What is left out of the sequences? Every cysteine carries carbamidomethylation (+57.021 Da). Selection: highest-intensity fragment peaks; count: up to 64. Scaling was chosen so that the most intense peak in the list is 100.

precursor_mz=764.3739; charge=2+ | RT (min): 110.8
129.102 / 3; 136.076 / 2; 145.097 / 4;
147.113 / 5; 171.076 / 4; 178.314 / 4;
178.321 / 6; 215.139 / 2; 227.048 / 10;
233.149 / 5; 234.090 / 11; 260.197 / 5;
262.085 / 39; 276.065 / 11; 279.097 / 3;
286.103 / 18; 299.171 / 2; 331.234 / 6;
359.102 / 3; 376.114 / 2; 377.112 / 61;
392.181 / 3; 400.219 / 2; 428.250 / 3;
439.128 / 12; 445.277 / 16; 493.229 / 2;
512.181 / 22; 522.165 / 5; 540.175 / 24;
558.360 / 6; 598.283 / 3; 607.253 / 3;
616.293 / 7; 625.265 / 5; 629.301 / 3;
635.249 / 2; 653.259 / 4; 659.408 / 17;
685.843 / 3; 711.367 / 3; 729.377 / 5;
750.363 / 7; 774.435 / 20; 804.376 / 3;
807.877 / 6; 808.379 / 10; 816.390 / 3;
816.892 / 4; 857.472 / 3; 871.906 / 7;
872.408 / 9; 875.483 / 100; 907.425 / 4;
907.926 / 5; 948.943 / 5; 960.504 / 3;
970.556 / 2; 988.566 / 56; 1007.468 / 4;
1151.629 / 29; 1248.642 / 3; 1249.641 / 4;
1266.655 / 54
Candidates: {"TCDYITDTINALK": 0.99}
Modified residues: only the fixed ones | Mass error: +3.0 ppm | Intensity explained: 78% | Backbone bonds with an ion: 11 of 12 | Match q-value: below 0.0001 | Measured neutral mass: 1526.733 Da
Assigned peaks: 129.102 -> y1-H2O, 136.076 -> immonium Y, 147.113 -> y1, 215.139 -> int IT, 234.090 -> a2, 260.197 -> y2, 262.085 -> b2, 276.065 -> int CD, 279.097 -> int DY, 299.171 -> int INA, 331.234 -> y3, 359.102 -> b3-H2O, 377.112 -> b3, 392.181 -> int DYI, 400.219 -> int TINA, 428.250 -> y4-NH3, 439.128 -> int CDY, 445.277 -> y4, 493.229 -> int DYIT, 512.181 -> a4, 522.165 -> b4-H2O, 540.175 -> b4, 558.360 -> y5, 625.265 -> a5, 635.249 -> b5-H2O, 653.259 -> b5, 659.408 -> y6, 774.435 -> y7, 857.472 -> y8-H2O, 875.483 -> y8, 970.556 -> y9-H2O, 988.566 -> y9, 1151.629 -> y10, 1248.642 -> y11-H2O, 1249.641 -> y11-NH3, 1266.655 -> y11

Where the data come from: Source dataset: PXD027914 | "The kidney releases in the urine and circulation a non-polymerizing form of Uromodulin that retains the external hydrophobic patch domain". Conditions of this sample: organism: Homo sapiens; method: Orbitrap Fusion Lumos, trypsin digest, EThcD. Proteins were cut into peptides with trypsin. The fragmentation method was HCD.